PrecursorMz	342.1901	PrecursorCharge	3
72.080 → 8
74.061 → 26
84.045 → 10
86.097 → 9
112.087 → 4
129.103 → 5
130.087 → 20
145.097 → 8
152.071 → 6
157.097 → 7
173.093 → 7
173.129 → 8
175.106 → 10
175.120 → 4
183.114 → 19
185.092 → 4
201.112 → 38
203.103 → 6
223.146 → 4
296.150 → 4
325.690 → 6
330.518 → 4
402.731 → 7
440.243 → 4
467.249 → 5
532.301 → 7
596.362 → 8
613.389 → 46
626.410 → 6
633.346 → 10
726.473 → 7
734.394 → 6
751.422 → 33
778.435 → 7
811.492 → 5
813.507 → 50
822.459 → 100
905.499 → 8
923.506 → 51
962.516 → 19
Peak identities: y1 +R at 175.120, y5²⁺ at 325.690, y6 +T at 751.422, y7 +A at 822.459, y8 +T at 923.506, b2 +TT at 203.103, y4-NH3 at 532.301, y5-NH3 at 633.346, y6-NH3 at 734.394, y7-H2O²⁺ at 402.731, y8-H2O at 905.499, b2-H2O at 185.092, a1 at 74.061, a2 at 175.106, internal TA-CO at 145.097, internal TA at 173.093, R-NH3 immonium at 112.087
ID: TTATTFRAR
Est. probability: 99%
Chemical formula: C43H73N15O14; Monoisotopic mass: 1023.5461 Da; Precursor error: +2.3 ppm; Intensity explained: 50%; Bond coverage: 5 of 8; Protein's organism: Homo sapiens; Precursor neutral mass: 1023.548 Da

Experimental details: Species of origin: Homo sapiens. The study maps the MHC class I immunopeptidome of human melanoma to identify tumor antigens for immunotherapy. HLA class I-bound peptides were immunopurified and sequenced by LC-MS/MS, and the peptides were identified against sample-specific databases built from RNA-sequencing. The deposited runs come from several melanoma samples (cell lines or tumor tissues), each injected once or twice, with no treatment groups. The sample: extract: MHC class I immunoprecipitated peptides. Digestion enzyme: none used. Spectrometer: orbitrap.